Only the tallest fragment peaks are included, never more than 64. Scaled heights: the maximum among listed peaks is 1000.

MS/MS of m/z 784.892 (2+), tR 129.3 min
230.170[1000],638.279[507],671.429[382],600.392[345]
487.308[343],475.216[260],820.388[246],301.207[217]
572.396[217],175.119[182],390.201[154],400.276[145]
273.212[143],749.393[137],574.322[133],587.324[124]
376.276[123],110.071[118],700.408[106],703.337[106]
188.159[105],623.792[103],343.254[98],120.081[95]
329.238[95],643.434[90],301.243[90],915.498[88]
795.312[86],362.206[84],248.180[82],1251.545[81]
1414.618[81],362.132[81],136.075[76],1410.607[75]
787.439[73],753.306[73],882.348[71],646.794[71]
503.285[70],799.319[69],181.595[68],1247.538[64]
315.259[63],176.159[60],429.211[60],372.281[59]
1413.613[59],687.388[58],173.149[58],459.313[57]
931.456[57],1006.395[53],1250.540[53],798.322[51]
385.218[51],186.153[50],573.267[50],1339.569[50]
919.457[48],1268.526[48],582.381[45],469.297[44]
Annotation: 175.12 y1 +R | 749.39 y6 | 390.20 b1 +[+229.1629]-C[+57.0215] | 503.29 b2 +L | 574.32 b3 +A | 820.39 b5 +MD | 919.46 b6 +V | 362.21 a1 | 120.08 imm(F) | 230.17 whole tag
Interpretation: [+229.1629]-C[+57.0215]LAMDVQAFER, strong
Formula: C64[13C]4H110N17[15N]O20S2
Theoretical neutral mass: 1567.7690 Da
Cleavages seen: 6 of 10
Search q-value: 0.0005
Species: Sus scrofa
Order not shown by the fragments: M4-D5, Q7-E10

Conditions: The biological material was derived from Sus scrofa domesticus. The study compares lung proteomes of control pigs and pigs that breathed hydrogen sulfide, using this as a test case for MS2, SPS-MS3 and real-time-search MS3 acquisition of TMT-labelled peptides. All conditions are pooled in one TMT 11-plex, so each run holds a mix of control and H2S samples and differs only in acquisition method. The sample: material: lung tissue; tmt mix: control and hydrogen sulfide inhalation lung samples; fraction: fraction 4. The proteins were cleaved with trypsin. The spectra come from Orbitrap Fusion Lumos, and fragmentation was by HCD.